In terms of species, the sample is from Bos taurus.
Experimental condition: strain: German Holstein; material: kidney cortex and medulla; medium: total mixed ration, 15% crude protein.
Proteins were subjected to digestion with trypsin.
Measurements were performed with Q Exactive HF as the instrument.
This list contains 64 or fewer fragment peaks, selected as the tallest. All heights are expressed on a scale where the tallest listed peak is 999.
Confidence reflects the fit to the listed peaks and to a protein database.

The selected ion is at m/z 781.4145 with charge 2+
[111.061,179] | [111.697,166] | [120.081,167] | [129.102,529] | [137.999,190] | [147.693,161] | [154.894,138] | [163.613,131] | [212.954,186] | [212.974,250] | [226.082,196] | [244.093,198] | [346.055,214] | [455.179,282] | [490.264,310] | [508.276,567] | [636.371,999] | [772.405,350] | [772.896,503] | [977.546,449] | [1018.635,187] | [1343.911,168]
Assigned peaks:
y5	636.37
y8 +NNI	977.55
b2 +QD	244.09
y1-H2O	129.10
b2-H2O	226.08
b4-NH3	455.18
precursor-H2O²⁺	772.41
precursor-NH3²⁺	772.90
int PTYK	490.26
Sequence: QDLDINNIPTYKK
Reliability: 0.90
Chemical formula: C69H112N18O23
Mass error: -0.2 ppm
Explained intensity: 59%
Cleavages seen: 3 of 12
Protein: Calbindin (CALB1, P04467)
Protein positions: 224-236
Measured neutral mass: 1560.814 Da
Order not shown by the fragments: Q1-D2, L3-I5, N6-I8, P9-K13